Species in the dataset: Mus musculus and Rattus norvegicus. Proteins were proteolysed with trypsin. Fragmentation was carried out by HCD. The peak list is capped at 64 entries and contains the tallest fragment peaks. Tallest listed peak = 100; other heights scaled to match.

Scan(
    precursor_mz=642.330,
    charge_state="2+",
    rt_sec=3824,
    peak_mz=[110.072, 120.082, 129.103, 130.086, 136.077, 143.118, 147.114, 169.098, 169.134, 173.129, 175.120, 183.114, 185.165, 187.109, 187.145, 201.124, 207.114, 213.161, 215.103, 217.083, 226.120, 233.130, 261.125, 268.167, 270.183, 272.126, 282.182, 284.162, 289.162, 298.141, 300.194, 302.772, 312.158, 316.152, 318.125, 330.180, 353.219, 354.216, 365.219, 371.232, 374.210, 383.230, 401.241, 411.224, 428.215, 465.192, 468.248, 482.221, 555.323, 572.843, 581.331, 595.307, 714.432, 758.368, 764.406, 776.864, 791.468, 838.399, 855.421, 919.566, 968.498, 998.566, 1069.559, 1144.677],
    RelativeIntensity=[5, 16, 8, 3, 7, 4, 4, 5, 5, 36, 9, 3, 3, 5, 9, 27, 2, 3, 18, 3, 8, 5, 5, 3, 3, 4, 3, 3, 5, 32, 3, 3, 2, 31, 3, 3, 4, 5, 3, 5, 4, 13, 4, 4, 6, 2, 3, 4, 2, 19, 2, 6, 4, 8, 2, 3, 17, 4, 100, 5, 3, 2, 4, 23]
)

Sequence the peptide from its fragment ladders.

The precursor at m/z 642.330, charge 2+, has a neutral mass of 1282.645 Da.

y series from the C-terminal end, starting value H2O + H+ (19.018):
y1 175.120: +156.102 = R
y3 482.221: +307.101 = a mass that would fit C(+57.02) + F
y4 595.307: +113.086 = L/I
y5 758.368: +163.061 = Y
y6 855.421: +97.053 = P
y7 968.498: +113.077 = L/I
y8 1069.559: +101.061 = T
Between the last y ion and the whole peptide (MH+): 214.09 = a mass that would fit D + V

b fragments, read from the N-terminus, starting with one proton (1.007):
b2 215.103: +214.096 = a mass that would fit D + V
b3 316.152: +101.049 = T

The steps fix [gap 214.096]TLPYL[gap 307.101]R, where a mass stands for residues that they leave open. Mass does not tell L from I, so L stands for either.

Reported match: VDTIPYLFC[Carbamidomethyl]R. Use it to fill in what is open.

VD weighs 214.095, for the gap of 214.096.
FC[Carbamidomethyl] weighs 307.099, for the gap of 307.101.
Its calculated mass is 1282.638 Da, and the precursor gives 1282.645.

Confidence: 99%
Peak annotations:
120.082  F immonium
136.077  Y immonium
175.120  y1
187.109  a2
215.103  b2
217.083  int(DT)
233.130  int(PY-CO)
261.125  int(PY)
298.141  b3-H2O
316.152  b3
318.125  y2-NH3
374.210  int(IPY)
411.224  b4-H2O
428.215  y6^2
465.192  y3-NH3
482.221  y3
595.307  y4
758.368  y5
838.399  y6-NH3
855.421  y6
968.498  y7
1069.559  y8
Apparently also in the isolation window: SLVTVLGIPQKPIITGYK (3+), giving y1 147.114, b2 201.124, b3 300.194, b4 401.241, y4 468.248, y5 581.331, y7 791.468, y8 919.566, y10 1144.677